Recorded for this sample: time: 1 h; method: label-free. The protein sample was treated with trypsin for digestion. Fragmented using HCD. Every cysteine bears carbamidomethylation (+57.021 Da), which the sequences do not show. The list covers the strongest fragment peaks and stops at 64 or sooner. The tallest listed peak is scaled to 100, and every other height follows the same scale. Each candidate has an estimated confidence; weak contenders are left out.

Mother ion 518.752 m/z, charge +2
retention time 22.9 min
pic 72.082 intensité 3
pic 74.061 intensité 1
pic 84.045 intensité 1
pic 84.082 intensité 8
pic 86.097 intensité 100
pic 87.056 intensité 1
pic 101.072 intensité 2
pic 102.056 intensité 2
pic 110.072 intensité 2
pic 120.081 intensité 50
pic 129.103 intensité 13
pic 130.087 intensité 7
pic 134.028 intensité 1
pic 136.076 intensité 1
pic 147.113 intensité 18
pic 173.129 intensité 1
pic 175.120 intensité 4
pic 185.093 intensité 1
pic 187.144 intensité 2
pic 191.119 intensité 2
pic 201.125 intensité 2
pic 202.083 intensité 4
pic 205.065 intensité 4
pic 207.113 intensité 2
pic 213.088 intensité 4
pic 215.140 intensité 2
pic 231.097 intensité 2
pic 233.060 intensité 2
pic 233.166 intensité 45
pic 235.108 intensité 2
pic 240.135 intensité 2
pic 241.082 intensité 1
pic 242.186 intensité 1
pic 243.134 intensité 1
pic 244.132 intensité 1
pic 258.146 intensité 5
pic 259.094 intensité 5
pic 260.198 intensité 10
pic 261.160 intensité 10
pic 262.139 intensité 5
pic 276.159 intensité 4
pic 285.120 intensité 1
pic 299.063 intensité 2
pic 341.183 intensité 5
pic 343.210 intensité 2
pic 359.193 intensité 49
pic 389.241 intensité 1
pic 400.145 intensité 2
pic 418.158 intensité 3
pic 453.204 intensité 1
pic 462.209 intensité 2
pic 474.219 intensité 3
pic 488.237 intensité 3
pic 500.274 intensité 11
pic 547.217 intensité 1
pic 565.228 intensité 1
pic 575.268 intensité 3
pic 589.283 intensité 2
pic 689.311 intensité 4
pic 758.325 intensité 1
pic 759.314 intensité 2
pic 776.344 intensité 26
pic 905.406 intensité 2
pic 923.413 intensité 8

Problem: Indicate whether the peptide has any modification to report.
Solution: Modifications to report: none.

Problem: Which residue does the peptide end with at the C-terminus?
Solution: K, lysine.

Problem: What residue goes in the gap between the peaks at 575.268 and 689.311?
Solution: The separation is 114.043, consistent with asparagine (N) at residue mass 114.043.

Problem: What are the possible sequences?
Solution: IFSNTDPDK
Conf.: very strong, 99%

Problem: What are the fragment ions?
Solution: 86.097: immonium L/I, 120.081: immonium F, 359.193: y3, 233.166: a2, 776.344: y7, 147.113: y1, 129.103: y1-H2O, 261.160: b2, 923.413: y8, 84.082: immonium K-NH3, 130.087: y1-NH3, 262.139: y2, 341.183: y3-H2O, 213.088: DP internal, 202.083: SN internal, 689.311: y6, 474.219: y4, 575.268: y5, 418.158: SNTD internal, 207.113: FS-CO internal, 235.108: FS internal, 759.314: y7-NH3, 905.406: y8-H2O, 462.209: y8 2+, 453.204: y8-H2O 2+, 185.093: DP-CO internal, 87.056: immonium N, 74.061: immonium T, 244.132: y2-H2O

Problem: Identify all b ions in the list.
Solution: b2.

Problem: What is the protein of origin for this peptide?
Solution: Endoribonuclease LACTB2 (LACTB2, Q53H82), residues 274 to 282.